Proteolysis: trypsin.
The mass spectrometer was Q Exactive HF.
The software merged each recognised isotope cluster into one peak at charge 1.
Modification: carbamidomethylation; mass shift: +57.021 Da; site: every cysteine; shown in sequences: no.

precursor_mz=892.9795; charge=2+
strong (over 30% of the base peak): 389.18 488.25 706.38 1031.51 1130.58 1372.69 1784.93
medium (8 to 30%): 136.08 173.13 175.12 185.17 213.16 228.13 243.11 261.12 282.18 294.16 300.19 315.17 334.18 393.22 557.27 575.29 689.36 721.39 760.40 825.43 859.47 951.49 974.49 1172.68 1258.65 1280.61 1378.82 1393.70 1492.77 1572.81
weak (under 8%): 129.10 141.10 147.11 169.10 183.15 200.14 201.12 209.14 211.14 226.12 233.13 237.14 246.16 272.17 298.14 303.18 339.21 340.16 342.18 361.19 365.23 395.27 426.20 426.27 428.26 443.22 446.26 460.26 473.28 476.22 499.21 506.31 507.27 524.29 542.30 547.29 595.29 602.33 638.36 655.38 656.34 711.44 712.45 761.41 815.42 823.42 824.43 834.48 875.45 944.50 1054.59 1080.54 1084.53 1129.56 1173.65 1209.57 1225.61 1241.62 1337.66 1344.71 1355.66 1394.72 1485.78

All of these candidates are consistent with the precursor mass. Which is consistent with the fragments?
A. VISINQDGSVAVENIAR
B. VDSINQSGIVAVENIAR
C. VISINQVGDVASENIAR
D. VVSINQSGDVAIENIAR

C fits best.

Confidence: 0.99
Identified fragments:
175.12 y1
185.17 a2
213.16 b2
246.16 y2
282.18 b3-H2O
300.19 b3
315.17 int(SIN)
342.18 int(NQV)
395.27 b4-H2O
443.22 int(SINQ)
473.28 y4
602.33 y5
655.38 b6
689.36 y6
760.40 y7
859.47 y8
974.49 y9
1031.51 y10
1130.58 y11
1241.62 y12-NH3
1258.65 y12
1355.66 y13-NH3
1372.69 y13
1485.78 y14
1572.81 y15